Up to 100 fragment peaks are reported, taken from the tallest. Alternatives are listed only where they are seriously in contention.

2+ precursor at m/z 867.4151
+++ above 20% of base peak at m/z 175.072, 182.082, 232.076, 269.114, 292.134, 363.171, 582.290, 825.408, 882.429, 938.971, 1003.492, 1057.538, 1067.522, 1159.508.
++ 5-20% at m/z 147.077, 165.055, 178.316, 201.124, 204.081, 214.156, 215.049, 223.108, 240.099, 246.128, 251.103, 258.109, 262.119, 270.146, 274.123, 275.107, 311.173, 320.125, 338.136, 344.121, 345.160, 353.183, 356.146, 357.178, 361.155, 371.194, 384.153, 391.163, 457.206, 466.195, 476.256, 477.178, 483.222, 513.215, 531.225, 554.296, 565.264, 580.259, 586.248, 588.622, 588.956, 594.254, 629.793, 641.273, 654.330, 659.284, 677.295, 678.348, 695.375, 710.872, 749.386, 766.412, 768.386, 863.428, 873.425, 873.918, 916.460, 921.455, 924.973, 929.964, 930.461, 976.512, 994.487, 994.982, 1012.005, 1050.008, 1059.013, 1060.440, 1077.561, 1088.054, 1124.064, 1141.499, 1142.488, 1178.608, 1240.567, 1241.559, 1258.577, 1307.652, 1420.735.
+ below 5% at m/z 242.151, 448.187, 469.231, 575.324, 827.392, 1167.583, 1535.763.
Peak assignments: 201.12 b2; 274.12 y2-H2O; 292.13 y2; 345.16 y3-H2O; 361.16 b3; 363.17 y3; 384.15 internal PDGN; 448.19 b4; 476.26 y4; 477.18 internal C[Carbamidomethyl]STQ; 483.22 internal PDGNV; 531.23 b5-H2O; 575.32 y5; 582.29 internal PDGNVV; 659.28 b6-H2O; 677.30 b6; 1057.54 y10; 1060.44 b10; 1141.50 b11-H2O; 1142.49 b11-NH3; 1159.51 b11; 1167.58 y11-H2O; 1240.57 b12-H2O; 1241.56 b12-NH3; 1258.58 b12
Likeliest peptide: SLC[Carbamidomethyl]STQPDGNVVIAC[Carbamidomethyl]L, near certain, 99%
Modified residues: carbamidomethylation on C3 and carbamidomethylation on C15 | Theoretical neutral mass: 1732.8124 Da | Bond coverage: 9 of 15 | Protein: Immunoglobulin heavy constant alpha 1 (IGHA1, P01876) | Location: 12-27 | Species: Homo sapiens | Precursor neutral mass: 1732.816 Da | Stretches of unproven order: S1-L2, T5-Q6, P7-N10, C15-L16
Probably co-isolated: FNEKSKELTTEIDNNIEQISSY, charge 3, m/z 868.09; its peaks: 182.08 y1; 262.12 b2; 269.11 y2; 356.15 y3; 391.16 b3; 469.23 y4; 863.43 b7; 976.51 b8; 1077.56 b9; 1178.61 b10; 1307.65 b11; 1420.74 b12; 1535.76 b13

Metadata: Sample source (organism): Homo sapiens. Conditions of this sample: method: Orbitrap Fusion Lumos, chymotrypsin digest, EThcD. Protease: chymotrypsin. The method of fragmentation was HCD.